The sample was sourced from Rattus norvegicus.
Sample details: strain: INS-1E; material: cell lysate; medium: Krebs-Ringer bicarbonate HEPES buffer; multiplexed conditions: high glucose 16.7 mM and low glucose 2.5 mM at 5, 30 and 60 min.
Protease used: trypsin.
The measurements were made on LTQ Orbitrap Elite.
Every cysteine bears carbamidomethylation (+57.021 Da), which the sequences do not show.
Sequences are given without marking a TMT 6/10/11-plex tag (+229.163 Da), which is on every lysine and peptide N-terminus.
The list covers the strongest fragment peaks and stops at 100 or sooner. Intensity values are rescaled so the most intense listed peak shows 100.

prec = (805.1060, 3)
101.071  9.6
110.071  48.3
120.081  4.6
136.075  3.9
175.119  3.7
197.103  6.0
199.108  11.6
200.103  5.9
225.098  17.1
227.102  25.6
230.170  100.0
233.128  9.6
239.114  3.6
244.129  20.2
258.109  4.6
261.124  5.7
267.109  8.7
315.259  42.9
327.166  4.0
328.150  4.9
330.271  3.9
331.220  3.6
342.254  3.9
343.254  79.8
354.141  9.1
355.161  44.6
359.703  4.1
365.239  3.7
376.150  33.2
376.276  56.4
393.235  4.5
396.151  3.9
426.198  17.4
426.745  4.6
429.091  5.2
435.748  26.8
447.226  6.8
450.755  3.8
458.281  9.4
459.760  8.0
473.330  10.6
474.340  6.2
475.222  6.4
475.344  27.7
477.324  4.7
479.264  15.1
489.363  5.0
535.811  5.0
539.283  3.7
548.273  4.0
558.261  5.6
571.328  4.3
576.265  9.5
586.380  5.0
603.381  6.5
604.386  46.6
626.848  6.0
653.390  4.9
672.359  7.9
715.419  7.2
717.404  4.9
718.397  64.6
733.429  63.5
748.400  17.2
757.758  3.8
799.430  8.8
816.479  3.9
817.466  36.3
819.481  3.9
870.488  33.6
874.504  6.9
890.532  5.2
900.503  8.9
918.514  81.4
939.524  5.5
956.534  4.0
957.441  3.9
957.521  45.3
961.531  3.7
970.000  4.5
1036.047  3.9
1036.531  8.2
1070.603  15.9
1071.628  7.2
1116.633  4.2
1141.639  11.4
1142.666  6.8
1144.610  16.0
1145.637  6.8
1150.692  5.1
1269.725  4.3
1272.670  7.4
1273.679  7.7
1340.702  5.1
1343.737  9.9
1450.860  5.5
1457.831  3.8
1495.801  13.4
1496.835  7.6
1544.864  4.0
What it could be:
1) LPYDVTPEQALSHEEVK - almost certain, 99%
Calculated monoisotopic mass: 2412.2942 Da
Intensity explained: 80%
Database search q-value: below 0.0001
Taxon: Rattus norvegicus
Observed mass: 2412.296 Da
Order not shown by the fragments: P2-D4, P7-E8
Fragment annotation:
| m/z | ion |
|---|---|
| 101.071 | Imm-Q |
| 110.071 | Imm-H |
| 136.075 | Imm-Y |
| 197.103 | internal SH-CO |
| 199.108 | internal TP |
| 200.103 | internal QA |
| 225.098 | internal SH |
| 227.102 | internal PE |
| 230.170 | cleaved tag |
| 233.128 | internal PY-CO |
| 239.114 | internal HE-CO |
| 258.109 | internal EQ |
| 261.124 | internal PY |
| 267.109 | internal HE |
| 315.259 | a1+ |
| 328.150 | internal TPE |
| 343.254 | b1+ |
| 354.141 | internal SHE |
| 355.161 | internal PEQ |
| 376.150 | internal PYD |
| 376.276 | y1+ |
| 396.151 | internal HEE |
| 426.198 | internal PEQA |
| 426.745 | y5-H2O++ |
| 435.748 | y5++ |
| 475.222 | internal PYDV |
| 475.344 | y2+ |
| 479.264 | y6++ |
| 535.811 | y7++ |
| 539.283 | internal PEQAL |
| 571.328 | y8++ |
| 576.265 | internal PYDVT |
| 586.380 | y3-H2O+ |
| 604.386 | y3+ |
| 715.419 | y4-H2O+ |
| 718.397 | b4+ |
| 733.429 | y4+ |
| 748.400 | y11++ |
| 799.430 | p-NH3+++ |
| 817.466 | b5+ |
| 870.488 | y5+ |
| 900.503 | b6-H2O+ |
| 918.514 | b6+ |
| 957.521 | y6+ |
| 1070.603 | y7+ |
| 1141.639 | y8+ |
| 1144.610 | b8+ |
| 1272.670 | b9+ |
| 1273.679 | b9+ isotope |
| 1495.801 | y11+ |